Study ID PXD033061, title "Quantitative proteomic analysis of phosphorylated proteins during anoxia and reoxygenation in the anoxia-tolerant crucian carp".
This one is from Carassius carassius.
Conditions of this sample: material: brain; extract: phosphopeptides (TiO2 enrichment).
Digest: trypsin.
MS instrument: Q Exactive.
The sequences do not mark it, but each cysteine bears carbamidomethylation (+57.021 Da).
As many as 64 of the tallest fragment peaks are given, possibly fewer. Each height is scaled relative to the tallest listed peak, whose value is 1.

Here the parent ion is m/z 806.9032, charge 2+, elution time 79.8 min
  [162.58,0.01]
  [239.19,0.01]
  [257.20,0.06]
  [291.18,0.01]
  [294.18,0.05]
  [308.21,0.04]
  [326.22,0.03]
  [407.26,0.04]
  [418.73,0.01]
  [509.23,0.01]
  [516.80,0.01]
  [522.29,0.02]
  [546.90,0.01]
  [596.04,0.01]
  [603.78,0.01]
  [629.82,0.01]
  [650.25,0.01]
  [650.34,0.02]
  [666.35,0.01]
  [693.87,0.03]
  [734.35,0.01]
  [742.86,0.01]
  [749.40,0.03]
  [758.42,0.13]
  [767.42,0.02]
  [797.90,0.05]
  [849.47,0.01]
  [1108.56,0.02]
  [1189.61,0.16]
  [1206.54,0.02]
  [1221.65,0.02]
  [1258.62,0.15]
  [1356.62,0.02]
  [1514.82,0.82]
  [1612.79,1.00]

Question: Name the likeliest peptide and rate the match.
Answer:
- KKS[Phospho]PNEVVEDLFK (99%)

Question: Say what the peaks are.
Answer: parent = 1612.79, y(10) = 1189.61, y(11)-H3PO4 = 1258.62, b(2) = 257.20, y(2) = 294.18, parent-H2O^2+ = 797.90, y(3) = 407.26, y(12)-H3PO4^2+ = 693.87, b(3)-H3PO4 = 326.22, b(11)-H3PO4 = 1221.65, y(11) = 1356.62, b(10) = 1206.54, b(10)-H3PO4 = 1108.56, y(4) = 522.29, y(7) = 849.47, b(2)-H2O = 239.19, b(6)-H3PO4 = 666.35, y(12)-NH3^2+ = 734.35, y(12)^2+ = 742.86, y(11)-H3PO4^2+ = 629.82, b(10)^2+ = 603.78

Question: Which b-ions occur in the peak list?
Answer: b2 and b10.

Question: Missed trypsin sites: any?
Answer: 2, C-terminal to K1 and K2.

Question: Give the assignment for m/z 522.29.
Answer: m/z: 522.29 | Ion: y(4) | Description: the last 4 residues (DLFK), charge 1+

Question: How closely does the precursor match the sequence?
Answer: A theoretical m/z of 806.9027 puts the error at +0.6 ppm.